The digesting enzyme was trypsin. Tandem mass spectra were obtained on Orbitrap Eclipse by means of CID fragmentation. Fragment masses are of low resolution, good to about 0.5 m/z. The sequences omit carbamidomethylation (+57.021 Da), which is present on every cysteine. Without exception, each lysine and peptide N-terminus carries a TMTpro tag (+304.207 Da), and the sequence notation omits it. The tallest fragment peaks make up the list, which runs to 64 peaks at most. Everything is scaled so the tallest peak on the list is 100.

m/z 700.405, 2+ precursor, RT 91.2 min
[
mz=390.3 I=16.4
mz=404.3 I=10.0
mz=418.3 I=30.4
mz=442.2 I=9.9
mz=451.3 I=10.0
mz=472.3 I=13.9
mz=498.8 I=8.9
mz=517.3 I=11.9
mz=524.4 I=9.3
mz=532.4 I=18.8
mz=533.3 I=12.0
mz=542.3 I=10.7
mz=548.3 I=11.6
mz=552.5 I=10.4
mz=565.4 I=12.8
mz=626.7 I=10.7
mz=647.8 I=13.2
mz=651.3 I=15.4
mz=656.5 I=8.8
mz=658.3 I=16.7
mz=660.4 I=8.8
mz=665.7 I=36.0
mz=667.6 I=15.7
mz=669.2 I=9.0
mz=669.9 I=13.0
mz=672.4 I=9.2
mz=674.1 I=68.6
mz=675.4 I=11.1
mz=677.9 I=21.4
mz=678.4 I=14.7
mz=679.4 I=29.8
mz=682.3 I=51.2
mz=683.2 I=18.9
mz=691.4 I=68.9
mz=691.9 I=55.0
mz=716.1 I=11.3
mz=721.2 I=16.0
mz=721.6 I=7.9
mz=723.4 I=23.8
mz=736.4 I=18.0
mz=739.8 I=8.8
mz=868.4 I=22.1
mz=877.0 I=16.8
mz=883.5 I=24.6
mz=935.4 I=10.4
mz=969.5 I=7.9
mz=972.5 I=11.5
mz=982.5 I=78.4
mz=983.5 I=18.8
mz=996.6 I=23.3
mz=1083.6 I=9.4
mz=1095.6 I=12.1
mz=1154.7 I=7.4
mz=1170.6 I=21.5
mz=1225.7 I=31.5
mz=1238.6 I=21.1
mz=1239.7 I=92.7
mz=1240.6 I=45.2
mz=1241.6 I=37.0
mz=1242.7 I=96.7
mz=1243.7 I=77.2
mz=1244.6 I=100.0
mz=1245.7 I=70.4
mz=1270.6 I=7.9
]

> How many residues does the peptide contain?
Residues: 10.

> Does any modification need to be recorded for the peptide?
Negative.

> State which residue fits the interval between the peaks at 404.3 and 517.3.
A difference of 113.0 is observed; it matches leucine or isoleucine (L/I), residue mass 113.1.

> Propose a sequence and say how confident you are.
LNFGFLSAAR (confidence 99%)

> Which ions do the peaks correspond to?
- a1, 390.3
- y4, 404.3
- b1, 418.3
- y5, 517.3
- b2, 532.4
- b3, 679.4
- precursor-H2O++, 691.4
- y7, 721.2
- b4, 736.4
- y8, 868.4
- b5, 883.5
- y9, 982.5
- y9 isotope, 983.5
- b6, 996.6
- b7, 1083.6
- b8, 1154.7
- b9, 1225.7

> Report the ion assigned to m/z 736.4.
mz=736.4; ion=b4; description=the first 4 residues (LNFG), charge 1+

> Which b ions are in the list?
b1, b2, b3, b4, b5, b6, b7, b8 and b9.

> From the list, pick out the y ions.
y4, y5, y7, y8 and y9.

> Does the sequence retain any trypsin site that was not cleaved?
None were missed.